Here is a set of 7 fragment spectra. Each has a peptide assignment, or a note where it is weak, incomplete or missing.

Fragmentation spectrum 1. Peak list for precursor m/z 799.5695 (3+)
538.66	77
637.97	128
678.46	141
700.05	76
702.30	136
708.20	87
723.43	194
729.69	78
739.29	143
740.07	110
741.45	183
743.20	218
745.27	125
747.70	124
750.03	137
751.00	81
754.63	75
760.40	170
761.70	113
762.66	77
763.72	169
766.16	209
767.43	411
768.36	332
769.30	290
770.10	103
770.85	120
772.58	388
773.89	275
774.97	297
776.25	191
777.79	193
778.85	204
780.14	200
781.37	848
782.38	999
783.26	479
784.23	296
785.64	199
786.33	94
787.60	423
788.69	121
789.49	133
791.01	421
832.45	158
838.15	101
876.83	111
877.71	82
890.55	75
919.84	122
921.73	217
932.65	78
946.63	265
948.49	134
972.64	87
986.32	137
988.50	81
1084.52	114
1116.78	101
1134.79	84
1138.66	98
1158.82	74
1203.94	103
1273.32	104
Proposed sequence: none found

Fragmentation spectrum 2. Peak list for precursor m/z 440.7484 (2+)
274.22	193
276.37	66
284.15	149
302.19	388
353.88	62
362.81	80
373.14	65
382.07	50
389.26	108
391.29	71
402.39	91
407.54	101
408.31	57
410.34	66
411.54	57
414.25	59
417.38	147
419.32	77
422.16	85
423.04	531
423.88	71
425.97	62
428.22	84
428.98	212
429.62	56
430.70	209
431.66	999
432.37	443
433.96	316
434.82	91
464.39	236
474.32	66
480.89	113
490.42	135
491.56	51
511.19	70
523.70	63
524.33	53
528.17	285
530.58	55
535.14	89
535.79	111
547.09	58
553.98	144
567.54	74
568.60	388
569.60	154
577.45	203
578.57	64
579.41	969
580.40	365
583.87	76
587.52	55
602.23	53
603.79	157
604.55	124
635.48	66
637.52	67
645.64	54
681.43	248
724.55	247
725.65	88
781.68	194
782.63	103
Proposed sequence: VGFSTLTR, 0.95
Calculated monoisotopic mass: 879.4814 Da | Matched intensity: 24% | Bond coverage: 5 of 7
Fragment ions:
362.81 y6++
389.26 y3
391.29 b4
431.66 parent-H2O++
474.32 b5-H2O
490.42 y4
491.56 y4 isotope
577.45 y5
578.57 y5 isotope
587.52 b6-H2O
724.55 y6
725.65 y6 isotope
781.68 y7
782.63 y7 isotope

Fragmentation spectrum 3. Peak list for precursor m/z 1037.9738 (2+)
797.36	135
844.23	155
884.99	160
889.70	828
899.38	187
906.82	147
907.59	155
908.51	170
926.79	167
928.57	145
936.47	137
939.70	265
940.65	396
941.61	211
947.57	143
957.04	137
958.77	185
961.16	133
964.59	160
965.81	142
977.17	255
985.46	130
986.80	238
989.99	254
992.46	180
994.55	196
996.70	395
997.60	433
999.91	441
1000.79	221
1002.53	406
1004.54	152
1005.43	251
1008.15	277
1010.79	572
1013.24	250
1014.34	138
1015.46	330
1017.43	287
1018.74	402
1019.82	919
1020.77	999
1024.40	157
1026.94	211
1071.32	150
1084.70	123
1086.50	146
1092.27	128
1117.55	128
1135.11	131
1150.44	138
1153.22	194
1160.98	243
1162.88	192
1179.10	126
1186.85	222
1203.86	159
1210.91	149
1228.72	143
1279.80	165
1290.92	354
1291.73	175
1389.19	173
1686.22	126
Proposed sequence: SSSQPNALSWQPSEASGDAR, 0.35
Fragment ions:
889.70 y9
1186.85 b11
1203.86 y11
1290.92 y12
1291.73 y12 isotope
1686.22 y16

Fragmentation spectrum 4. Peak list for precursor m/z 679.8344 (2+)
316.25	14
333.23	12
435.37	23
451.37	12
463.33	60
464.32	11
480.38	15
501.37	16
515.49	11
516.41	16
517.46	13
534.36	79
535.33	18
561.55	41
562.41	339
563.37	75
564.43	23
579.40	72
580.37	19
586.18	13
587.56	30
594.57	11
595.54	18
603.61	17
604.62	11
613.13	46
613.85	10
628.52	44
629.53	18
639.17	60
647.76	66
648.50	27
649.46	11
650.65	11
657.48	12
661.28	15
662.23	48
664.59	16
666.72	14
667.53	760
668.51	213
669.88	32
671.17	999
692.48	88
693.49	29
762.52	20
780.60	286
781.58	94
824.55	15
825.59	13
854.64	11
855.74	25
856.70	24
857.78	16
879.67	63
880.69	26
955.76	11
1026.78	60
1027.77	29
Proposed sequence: no confident match

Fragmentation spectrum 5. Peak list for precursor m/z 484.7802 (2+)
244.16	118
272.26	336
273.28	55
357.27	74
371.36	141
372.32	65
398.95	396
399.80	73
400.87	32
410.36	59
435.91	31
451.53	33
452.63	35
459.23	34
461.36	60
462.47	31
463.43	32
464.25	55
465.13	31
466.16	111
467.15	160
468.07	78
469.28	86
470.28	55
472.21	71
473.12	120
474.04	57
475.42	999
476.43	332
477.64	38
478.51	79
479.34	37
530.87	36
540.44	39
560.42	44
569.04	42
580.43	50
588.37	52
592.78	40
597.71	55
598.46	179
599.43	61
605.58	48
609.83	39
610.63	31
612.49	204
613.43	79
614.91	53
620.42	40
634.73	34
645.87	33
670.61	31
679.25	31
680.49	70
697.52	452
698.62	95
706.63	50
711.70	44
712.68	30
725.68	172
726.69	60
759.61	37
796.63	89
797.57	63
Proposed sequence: not identified

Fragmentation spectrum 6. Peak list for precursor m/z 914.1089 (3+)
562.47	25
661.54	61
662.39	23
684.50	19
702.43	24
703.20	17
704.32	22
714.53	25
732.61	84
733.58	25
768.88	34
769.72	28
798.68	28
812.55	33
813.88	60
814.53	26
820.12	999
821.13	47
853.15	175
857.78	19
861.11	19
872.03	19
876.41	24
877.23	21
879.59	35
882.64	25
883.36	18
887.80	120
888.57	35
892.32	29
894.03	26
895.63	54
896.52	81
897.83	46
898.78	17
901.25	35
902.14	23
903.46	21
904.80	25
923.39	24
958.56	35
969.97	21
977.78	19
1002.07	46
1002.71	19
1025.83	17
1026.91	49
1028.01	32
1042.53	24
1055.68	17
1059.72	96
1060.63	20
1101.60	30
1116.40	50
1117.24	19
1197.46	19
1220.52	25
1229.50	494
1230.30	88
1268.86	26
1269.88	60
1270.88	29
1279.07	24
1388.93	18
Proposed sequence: LAVPEIDSAAPDSM(+15.99)HATDATLVDTQR, 0.90
Calculated monoisotopic mass: 2739.3021 Da | Matched intensity: 56% | Bond coverage: 7 of 25 | Organism: Selaginella moellendorffii
Fragment ions:
820.12 y23+++
853.15 b17-H2O++ or y24+++
887.80 y16++
896.52 b9
903.46 y8
958.56 y18++
1002.07 y19++
1059.72 y20++
1101.60 y10-H2O
1229.50 y23++

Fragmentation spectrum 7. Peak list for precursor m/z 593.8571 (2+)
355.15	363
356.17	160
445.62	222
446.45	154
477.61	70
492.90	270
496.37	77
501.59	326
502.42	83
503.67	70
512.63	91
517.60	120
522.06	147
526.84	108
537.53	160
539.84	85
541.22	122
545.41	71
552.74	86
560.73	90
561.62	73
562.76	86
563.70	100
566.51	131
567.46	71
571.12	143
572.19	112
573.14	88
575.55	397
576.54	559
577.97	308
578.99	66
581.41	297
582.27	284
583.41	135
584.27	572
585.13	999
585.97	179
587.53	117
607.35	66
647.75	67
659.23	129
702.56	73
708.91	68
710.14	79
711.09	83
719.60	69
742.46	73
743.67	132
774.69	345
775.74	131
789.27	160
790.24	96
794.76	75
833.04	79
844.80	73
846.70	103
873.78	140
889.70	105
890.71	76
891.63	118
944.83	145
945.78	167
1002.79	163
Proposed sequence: LAEVTLDAVKK, 0.65
Fragment ions:
445.62 y4
496.37 b5-H2O
537.53 y10++
585.13 parent-H2O++
742.46 b7
774.69 y7
775.74 y7 isotope
873.78 y8
1002.79 y9

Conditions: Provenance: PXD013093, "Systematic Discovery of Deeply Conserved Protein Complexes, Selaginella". The analysed material came from Selaginella moellendorffii. Protein cleavage by trypsin. Run on Orbitrap Fusion Lumos. Fragment m/z values are accurate only to about 0.5.